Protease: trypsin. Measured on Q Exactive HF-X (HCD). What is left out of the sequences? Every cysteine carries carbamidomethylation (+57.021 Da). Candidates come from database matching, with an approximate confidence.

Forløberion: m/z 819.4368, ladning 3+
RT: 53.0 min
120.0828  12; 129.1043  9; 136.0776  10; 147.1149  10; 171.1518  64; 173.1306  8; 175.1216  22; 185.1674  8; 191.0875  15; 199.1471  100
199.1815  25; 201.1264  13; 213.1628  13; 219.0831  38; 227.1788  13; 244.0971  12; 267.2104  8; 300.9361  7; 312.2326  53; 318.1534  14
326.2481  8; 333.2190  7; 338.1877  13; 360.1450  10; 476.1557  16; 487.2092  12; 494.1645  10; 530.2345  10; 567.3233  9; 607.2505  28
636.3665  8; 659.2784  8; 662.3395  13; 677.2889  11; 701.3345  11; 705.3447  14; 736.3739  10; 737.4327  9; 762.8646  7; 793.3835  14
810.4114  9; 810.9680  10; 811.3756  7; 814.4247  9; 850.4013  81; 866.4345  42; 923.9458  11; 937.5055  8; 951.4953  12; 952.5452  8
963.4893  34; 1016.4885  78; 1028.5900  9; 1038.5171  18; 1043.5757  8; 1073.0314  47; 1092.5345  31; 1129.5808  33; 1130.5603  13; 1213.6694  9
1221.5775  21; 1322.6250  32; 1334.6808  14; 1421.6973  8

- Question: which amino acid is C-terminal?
  That is lysine (K).

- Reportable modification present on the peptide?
  The answer is no.

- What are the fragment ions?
  imm F 120.0828
y1-H2O 129.1043
imm Y 136.0776
y1 147.1149
a2 171.1518
b2 199.1471
b3 312.2326
int(VIL) 326.2481
y3 333.2190
y5 567.3233
y14 2+ 736.3739
y7 737.4327
y16 2+ 866.4345
y17 2+ 923.9458
y9 937.5055
y19 2+ 1016.4885
y20 2+ 1073.0314
y21 2+ 1129.5808
y13 1334.6808

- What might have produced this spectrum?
  VVILGQDPYHGPDQAEGLSFSVK - fairly confident
Likely also present: SMVTEEIGMNEMIR, charge 2, m/z 820.39; its peaks: y1 175.1216, b2 219.0831, b3 318.1534, y5 662.3395, b6 677.2889, y6 793.3835, y7 850.4013, y8 963.4893, y9 1092.5345, y10 1221.5775, y11 1322.6250, y12 1421.6973